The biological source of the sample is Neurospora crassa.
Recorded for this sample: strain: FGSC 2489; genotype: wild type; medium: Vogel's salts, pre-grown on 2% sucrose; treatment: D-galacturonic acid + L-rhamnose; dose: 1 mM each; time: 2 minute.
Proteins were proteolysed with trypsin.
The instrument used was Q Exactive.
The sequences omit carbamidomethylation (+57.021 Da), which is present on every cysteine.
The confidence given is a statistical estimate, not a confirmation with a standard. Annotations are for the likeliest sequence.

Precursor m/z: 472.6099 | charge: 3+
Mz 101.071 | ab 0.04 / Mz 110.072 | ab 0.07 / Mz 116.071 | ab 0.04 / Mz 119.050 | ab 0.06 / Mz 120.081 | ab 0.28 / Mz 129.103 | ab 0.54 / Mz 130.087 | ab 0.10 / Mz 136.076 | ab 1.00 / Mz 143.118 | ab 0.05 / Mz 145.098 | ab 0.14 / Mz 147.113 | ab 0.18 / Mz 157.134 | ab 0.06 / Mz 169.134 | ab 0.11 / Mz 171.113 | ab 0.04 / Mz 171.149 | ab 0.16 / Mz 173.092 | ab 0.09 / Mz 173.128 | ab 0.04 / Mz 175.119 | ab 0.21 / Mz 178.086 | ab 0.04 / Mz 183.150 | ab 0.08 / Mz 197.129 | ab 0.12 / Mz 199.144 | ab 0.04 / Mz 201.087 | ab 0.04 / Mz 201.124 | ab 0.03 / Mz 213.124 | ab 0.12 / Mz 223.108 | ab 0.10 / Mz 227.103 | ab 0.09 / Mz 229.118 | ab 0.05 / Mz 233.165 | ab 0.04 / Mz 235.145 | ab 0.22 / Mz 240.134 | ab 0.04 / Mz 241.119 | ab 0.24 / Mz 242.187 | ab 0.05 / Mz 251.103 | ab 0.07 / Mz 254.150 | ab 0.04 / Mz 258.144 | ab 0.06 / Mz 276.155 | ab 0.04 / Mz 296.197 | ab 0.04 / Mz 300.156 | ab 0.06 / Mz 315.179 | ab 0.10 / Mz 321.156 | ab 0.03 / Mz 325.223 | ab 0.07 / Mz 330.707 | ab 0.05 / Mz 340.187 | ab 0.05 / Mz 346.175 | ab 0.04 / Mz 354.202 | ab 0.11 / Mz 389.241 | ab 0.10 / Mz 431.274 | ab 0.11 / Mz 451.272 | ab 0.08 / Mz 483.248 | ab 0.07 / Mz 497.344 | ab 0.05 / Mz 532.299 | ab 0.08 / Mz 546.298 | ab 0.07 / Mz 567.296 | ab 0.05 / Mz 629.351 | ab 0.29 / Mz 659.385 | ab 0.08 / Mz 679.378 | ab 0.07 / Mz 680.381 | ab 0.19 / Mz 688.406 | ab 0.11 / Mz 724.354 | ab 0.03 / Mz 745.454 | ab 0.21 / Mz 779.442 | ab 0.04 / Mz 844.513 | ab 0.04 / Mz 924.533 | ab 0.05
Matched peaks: 147.113 [y1 +K]; 276.155 [y2 +E]; 389.241 [y3 +L]; 532.299 [y4 +E[Methyl]]; 629.351 [y5 +P]; 315.179 [y5++]; 924.533 [y8 +PVV]; 251.103 [b2 +YS]; 688.406 [b6]; 129.103 [y1-H2O]; 130.087 [y1-NH3]; 258.144 [y2-H2O]; 346.175 [b3-H2O]; 223.108 [a2]; 296.197 [int PVV]; 325.223 [int KPV]; 340.187 [int VPE[Methyl]]; 354.202 [int PE[Methyl]L]; 483.248 [int PE[Methyl]LE]; 136.076 [imm(Y)]
Likeliest peptide: YSLKPVVPE[Methyl]LEK 0.90
Cleavages seen: 8 of 11
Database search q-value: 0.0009
Protein's organism: Neurospora crassa
Observed mass: 1414.808 Da